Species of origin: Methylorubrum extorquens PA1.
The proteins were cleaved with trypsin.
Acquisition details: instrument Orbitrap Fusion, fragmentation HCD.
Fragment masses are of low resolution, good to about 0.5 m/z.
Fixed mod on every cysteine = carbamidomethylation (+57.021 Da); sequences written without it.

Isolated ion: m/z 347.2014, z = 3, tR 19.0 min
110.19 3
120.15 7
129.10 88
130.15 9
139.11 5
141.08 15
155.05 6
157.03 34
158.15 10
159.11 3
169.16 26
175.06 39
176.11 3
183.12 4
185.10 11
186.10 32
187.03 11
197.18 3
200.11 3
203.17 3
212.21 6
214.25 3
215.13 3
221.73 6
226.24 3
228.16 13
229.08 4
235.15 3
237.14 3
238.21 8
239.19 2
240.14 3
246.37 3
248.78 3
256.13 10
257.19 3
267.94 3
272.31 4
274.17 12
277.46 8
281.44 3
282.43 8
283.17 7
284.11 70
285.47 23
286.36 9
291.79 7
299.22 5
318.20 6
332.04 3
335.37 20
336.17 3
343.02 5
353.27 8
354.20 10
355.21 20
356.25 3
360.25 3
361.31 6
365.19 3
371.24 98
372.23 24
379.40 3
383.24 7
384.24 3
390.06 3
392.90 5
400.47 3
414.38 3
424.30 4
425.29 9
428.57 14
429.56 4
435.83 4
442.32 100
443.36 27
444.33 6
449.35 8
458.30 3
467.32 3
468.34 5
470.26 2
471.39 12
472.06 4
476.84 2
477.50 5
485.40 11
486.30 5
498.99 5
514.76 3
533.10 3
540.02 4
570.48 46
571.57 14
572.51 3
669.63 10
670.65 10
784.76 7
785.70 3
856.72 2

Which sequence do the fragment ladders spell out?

The 3+ precursor ion, m/z 347.2014, has neutral mass 1038.582 Da.

y-ion ladder, read starting at the C-terminus, from H2O plus a proton (19.018):
y1 175.06: +156.04 = R
y2 274.17: +99.11 = V
y3 371.24: +97.07 = P
y4 442.32: +71.08 = A
y5 570.48: +128.16 = K/Q
How far from the last y ion to MH+? 469.11 = a gap, left open

b ladder as read from the N-terminus, with a proton (1.007) as the base:
b2 185.10: +184.09 = a gap, perhaps A + L/I, or P + S
b3 256.13: +71.03 = A
b5 470.26: +214.13 = a gap, perhaps D + V, or L/I + T

Sequence with mass gaps: <gap 184.09>A<gap 214.13>(K/Q)APVR.

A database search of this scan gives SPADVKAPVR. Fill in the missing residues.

184.09 Da is SP, whose residues add up to 184.085.
214.13 Da is DV, whose residues add up to 214.095.
Calculated mass 1038.582 Da; observed 1038.582 Da.

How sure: confident
Peak labels: 175.06 -> y1, 274.17 -> y2, 371.24 -> y3, 442.32 -> y4, 570.48 -> y5, 428.57 -> y8²⁺, 185.10 -> b2, 256.13 -> b3, 470.26 -> b5, 354.20 -> y3-NH3, 425.29 -> y4-NH3, 228.16 -> a3, 157.03 -> a2 or y1-H2O, 186.10 -> y3²⁺ or b4²⁺, 335.37 -> y6²⁺ or b7²⁺, 372.23 -> y3 M+1, 443.36 -> y4 M+1, 571.57 -> y5 M+1